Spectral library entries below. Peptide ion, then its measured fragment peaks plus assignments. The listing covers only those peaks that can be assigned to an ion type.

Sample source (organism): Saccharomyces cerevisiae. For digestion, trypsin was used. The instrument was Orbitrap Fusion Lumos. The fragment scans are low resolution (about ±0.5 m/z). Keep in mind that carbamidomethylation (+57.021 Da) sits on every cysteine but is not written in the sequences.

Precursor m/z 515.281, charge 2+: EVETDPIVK
129.12; 387 y1-H2O
147.08; 350 y1
201.14; 743 a2
229.04; 136 b2
246.23; 335 y2
330.07; 51 a3
359.10; 128 y3
441.16; 62 b4-H2O
456.32; 1000 y4
457.22; 269 y4 M+1
556.20; 62 b5-H2O
571.41; 116 y5
655.29; 62 y6-NH3
672.35; 310 y6
673.34; 85 y6 M+1
783.42; 185 y7-H2O
801.41; 339 y7
802.45; 146 y7 M+1
Posterior probability: 99%

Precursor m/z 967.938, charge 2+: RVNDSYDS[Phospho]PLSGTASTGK
129.13; 381 a1 or y1-H2O
147.17; 202 y1
186.14; 238 y2-H2O
204.19; 556 y2
228.11; 120 a2
287.11; 101 y3-H2O
305.18; 505 y3
370.23; 108 b3
374.22; 85 y4-H2O
392.14; 749 y4
393.23; 105 y4 M+1
463.27; 222 y5
468.14; 107 b4-NH3
485.30; 792 b4
486.15; 232 b4 M+1
508.75; 284 b9-H3PO4(2+)
564.25; 115 y6
565.40; 184 b10-H3PO4(2+)
572.26; 117 b5
621.29; 319 y7
622.30; 102 y7 M+1
637.29; 81 b12-H3PO4(2+)
690.30; 100 y8-H2O
707.37; 161 a6
708.24; 350 y8
709.16; 141 y8 M+1
735.33; 200 b6
832.38; 209 b7-H2O
833.19; 95 b7-H2O M+1
850.43; 964 b7
851.37; 194 b7 M+1
918.81; 1000 parent-H3PO4(2+)
987.56; 94 y11-H3PO4
1016.36; 116 b9-H3PO4
1017.37; 87 b8
1129.60; 276 b10-H3PO4
1130.53; 140 b10-H3PO4 M+1
1216.58; 145 b11-H3PO4
1273.68; 132 b12-H3PO4
1352.65; 88 y14-H3PO4
1374.62; 98 b13-H3PO4
Posterior probability: 98%

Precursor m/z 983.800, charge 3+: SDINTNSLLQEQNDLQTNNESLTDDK
129.13; 413 y1-H2O
147.10; 280 y1
203.18; 184 b2
244.16; 173 y2-H2O
245.19; 187 y2-NH3
262.19; 598 y2
377.10; 356 y3
478.23; 1000 y4
479.22; 251 y4 M+1
531.23; 202 b5
591.34; 472 y5
678.27; 705 y6
679.33; 243 y6 M+1
807.30; 285 y7
828.36; 219 b8-NH3
845.42; 177 b8
921.46; 375 y8
922.45; 272 y8 M+1
1035.64; 665 y9
1036.51; 198 y9 M+1
1136.54; 956 y10
1137.53; 496 y10 M+1
1246.59; 232 y11-H2O
1247.55; 367 y11-NH3
1248.63; 197 y11-NH3 M+1
1264.64; 333 y11
1265.51; 197 y11 M+1
Posterior probability: 99%